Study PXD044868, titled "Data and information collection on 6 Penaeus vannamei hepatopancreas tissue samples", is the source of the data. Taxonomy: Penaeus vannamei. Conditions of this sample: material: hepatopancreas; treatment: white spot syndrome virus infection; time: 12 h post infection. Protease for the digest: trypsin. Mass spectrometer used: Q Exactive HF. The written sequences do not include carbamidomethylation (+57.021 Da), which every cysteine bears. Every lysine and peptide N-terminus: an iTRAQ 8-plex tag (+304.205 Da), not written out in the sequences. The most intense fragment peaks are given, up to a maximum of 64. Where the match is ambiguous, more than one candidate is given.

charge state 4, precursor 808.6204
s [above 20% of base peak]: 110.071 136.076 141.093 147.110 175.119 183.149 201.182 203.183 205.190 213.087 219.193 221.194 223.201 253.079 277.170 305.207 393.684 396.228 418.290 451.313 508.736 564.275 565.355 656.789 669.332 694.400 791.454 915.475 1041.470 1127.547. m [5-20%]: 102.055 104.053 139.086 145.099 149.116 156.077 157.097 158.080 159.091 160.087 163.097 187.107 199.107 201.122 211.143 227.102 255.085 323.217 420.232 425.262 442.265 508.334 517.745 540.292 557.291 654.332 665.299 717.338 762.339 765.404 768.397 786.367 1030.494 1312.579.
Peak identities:
* 102.055 = E immonium
* 110.071 = H immonium
* 136.076 = Y immonium
* 175.119 = y1
* 393.684 = b4++
* 425.262 = y3
* 442.265 = b1
* 508.736 = b6-H2O++
* 517.745 = b6++
* 540.292 = y4
* 557.291 = b2
* 564.275 = y9++
* 656.789 = b8++
* 669.332 = y5
* 762.339 = b10-H2O++
* 768.397 = y6
* 786.367 = b4
* 915.475 = y7
* 1030.494 = y8
* 1127.547 = y9
* 1312.579 = b8
Match: HN[Deamidated]NDFTYDQTNYDGLPDFVEDLHR with an M+1 precursor
Match confidence: fairly confident, 85%
Intensity explained: 37% | Bonds covered: 13 of 23 | Source protein: Putative lysosomal alpha-glucosidase-like (C7M84_015580, A0A423SQ98) | Protein's organism: Penaeus vannamei | Measured neutral mass: 3230.452 Da (M+1 peak) | Residues the ladder does not order: N3-D4, F5-T6, Y7-D8, Q9-L15, L22-H23